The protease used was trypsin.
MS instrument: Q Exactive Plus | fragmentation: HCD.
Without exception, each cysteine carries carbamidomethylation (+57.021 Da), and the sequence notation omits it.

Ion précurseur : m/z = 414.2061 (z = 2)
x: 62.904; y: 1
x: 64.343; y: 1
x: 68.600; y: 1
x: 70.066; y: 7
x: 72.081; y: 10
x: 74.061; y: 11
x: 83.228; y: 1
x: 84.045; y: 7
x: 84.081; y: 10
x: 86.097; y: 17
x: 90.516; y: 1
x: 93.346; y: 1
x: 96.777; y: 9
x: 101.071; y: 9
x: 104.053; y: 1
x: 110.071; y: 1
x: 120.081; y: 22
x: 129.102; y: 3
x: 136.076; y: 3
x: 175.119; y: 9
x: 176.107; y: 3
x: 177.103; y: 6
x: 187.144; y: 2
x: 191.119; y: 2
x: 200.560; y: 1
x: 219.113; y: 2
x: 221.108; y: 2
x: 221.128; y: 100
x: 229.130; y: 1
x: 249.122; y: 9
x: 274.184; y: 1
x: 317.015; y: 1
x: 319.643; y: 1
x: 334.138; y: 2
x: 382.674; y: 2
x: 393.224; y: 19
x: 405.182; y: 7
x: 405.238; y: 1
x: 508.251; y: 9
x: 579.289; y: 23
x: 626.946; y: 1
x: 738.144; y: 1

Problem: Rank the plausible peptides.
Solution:
1. TFADFAR (0.95)

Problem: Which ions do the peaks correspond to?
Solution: a1 74.061 | imm(F) 120.081 | y1 175.119 | int. FA-CO 191.119 | int. FA 219.113 | a2 221.128 | y2-NH3 229.130 | b2 249.122 | int. FAD 334.138 | y3 393.224 | y4 508.251 | y5 579.289

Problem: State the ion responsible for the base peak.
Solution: The ion observed at m/z 221.128 is a2. It represents the first 2 residues (TF), charge 1+, minus CO.

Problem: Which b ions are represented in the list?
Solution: b2.